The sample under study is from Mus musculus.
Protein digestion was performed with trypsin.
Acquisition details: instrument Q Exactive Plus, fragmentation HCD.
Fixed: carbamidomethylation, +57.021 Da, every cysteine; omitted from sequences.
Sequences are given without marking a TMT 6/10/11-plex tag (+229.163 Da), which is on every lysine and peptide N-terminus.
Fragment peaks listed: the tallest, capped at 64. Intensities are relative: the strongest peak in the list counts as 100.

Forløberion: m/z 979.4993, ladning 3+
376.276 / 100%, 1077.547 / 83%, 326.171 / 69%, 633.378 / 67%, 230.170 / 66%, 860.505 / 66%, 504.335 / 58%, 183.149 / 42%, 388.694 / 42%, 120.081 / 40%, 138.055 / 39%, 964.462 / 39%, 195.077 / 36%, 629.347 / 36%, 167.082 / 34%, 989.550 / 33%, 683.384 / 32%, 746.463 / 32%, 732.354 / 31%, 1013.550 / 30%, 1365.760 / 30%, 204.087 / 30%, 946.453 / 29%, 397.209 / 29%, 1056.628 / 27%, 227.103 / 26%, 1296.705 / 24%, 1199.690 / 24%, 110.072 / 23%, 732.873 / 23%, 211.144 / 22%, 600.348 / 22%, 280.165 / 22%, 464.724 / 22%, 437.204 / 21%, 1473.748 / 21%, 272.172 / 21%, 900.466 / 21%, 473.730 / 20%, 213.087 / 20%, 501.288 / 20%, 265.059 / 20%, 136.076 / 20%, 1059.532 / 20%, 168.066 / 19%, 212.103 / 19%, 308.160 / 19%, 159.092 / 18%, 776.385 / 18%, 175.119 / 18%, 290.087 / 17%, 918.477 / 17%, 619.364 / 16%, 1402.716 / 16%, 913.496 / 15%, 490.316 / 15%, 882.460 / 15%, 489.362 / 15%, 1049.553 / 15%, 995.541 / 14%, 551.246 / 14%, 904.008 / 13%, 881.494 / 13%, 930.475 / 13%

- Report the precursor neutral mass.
  M = (m/z − 1.00728) × 3 = 2935.476 Da.

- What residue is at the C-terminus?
  Lysine, written K.

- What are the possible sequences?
  1. AAEQM[+15.9949]STLPIDAPS[+79.9663]PLENLEQK 99%

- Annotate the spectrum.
  y1: 376.276
y2: 504.335
y3: 633.378
y4: 746.463
y5: 860.505
y6: 989.550
y8: 1199.690
y8^2: 600.348
y14^2: 930.475
b3: 501.288
b4: 629.347
b5: 776.385
b7: 964.462
b8: 1077.547
b11: 1402.716
b12: 1473.748
y10-H3PO4: 1365.760
y10-H3PO4^2: 683.384
b7-CH4SO: 900.466
b7-H2O: 946.453
b8-CH4SO: 1013.550
b8-H2O: 1059.532
a8: 1049.553
LP-CO internal: 183.149
LP internal: 211.144
PS[+79.9663] internal: 265.059
PID internal: 326.171
PIDA internal: 397.209
whole tag: 230.170